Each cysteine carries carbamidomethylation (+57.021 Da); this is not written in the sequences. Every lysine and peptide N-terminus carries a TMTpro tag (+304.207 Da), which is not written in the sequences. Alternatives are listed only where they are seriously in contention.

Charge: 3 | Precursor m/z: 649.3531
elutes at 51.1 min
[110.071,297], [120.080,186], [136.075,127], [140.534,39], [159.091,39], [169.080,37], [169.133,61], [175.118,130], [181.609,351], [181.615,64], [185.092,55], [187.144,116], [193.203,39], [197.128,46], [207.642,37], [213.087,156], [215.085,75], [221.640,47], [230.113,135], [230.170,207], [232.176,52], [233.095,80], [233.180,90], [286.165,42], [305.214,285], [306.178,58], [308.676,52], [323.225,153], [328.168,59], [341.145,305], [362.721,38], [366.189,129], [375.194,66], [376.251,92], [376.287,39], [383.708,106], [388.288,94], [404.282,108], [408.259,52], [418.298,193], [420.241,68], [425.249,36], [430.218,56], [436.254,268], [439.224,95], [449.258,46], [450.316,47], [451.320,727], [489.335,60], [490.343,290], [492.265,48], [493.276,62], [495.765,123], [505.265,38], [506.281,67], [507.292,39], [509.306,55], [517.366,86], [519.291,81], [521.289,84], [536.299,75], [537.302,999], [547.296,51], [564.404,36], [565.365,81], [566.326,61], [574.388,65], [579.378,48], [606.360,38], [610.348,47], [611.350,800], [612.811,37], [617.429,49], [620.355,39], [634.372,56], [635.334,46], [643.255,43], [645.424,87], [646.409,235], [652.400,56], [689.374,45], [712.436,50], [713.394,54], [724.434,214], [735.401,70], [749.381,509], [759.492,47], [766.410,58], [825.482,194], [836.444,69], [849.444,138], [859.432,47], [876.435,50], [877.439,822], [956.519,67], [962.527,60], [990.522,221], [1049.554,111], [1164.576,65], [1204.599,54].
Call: MTPDQLMTLCK (very strong)
Molecular formula: C71[13C]14H146N16[15N]4O24S3
Theoretical neutral mass: 1945.0332 Da
Intensity explained: 51%
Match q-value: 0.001
Protein match: HEAT repeat-containing protein 3 (HEATR3, Q7Z4Q2)
Position in protein: 535-545
Species: Homo sapiens
What each peak is: 451.320 y1, 611.350 y2, 306.178 y2 2+, 724.434 y3, 362.721 y3 2+, 825.482 y4, 956.519 y5, 436.254 b1, 537.302 b2, 749.381 b4, 877.439 b5, 990.522 b6, 519.291 b2-H2O, 859.432 b5-H2O, 1204.599 b8-H2O, 408.259 a1, 509.306 a2, 606.360 a3, 849.444 a5, 962.527 a6, 185.092 int(PD-CO), 213.087 int(PD), 215.085 int(MT-H2O), 233.095 int(MT), 341.145 int(PDQ), 305.214 tag ion

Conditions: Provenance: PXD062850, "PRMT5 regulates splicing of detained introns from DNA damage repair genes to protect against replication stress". The specimen is from Homo sapiens. The proteins underwent trypsin digestion. Peptides were fragmented with HCD and the spectra were recorded on Orbitrap Eclipse.